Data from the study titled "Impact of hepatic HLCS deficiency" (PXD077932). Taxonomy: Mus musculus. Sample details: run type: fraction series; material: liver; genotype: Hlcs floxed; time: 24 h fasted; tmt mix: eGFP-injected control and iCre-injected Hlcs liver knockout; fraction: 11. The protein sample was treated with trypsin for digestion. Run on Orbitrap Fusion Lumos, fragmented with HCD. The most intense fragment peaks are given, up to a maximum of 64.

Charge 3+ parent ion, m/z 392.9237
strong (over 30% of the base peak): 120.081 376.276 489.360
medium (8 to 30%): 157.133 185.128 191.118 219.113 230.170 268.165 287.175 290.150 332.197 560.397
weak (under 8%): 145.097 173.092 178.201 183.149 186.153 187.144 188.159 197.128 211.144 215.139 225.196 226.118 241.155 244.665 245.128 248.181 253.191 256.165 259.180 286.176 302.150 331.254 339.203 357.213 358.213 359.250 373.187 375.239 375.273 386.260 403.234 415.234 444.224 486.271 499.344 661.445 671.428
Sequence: IAFAITAIK[TMT6plex] - 99%
Monoisotopic mass: 1175.7481 Da; Precursor error: +1.0 ppm; Explained intensity: 82%; Cleavages seen: 7 of 8; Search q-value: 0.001; Measured neutral mass: 1175.749 Da
Fragment ions: 120.081 is imm F, 145.097 is internal TA-CO, 157.133 is a2, 173.092 is internal TA, 185.128 is b2, 187.144 is internal IT-CO, 191.118 is internal AF-CO, 197.128 is internal IT-H2O, 215.139 is internal IT, 219.113 is internal AF, 230.170 is whole tag, 268.165 is internal AIT-H2O, 286.176 is internal AIT, 290.150 is internal AFA, 332.197 is b3, 357.213 is internal AITA, 359.250 is y1-NH3, 375.239 is a4, 376.276 is y1, 403.234 is b4, 489.360 is y2, 560.397 is y3, 661.445 is y4